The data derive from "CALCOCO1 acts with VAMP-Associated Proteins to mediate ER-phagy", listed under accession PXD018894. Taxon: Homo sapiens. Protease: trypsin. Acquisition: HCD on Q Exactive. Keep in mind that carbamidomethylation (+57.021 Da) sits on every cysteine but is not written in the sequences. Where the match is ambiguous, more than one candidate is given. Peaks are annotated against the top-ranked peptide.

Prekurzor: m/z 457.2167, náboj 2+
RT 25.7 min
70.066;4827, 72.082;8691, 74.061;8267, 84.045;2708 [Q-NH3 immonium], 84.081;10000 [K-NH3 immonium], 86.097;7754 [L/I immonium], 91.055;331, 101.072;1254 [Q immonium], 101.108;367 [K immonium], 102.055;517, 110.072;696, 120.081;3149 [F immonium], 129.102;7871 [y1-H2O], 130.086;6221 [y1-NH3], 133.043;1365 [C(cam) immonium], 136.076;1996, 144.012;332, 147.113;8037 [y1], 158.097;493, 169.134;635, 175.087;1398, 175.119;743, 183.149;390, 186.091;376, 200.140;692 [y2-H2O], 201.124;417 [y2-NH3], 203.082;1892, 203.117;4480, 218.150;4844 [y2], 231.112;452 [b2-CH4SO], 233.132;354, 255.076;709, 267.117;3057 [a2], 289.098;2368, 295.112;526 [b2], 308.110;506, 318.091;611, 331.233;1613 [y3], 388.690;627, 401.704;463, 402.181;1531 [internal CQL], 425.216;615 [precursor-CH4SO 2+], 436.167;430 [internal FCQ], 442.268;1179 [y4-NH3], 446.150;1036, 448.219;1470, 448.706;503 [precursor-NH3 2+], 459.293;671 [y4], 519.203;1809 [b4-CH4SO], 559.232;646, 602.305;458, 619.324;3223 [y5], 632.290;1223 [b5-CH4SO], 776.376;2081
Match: M(+15.99)FCQLAK [very high]
Molecular formula: C39H64N10O11S2
Precursor mass error: -1.0 ppm
Share of listed intensity explained: 60%
Order not fixed by the main ion series: M1-F2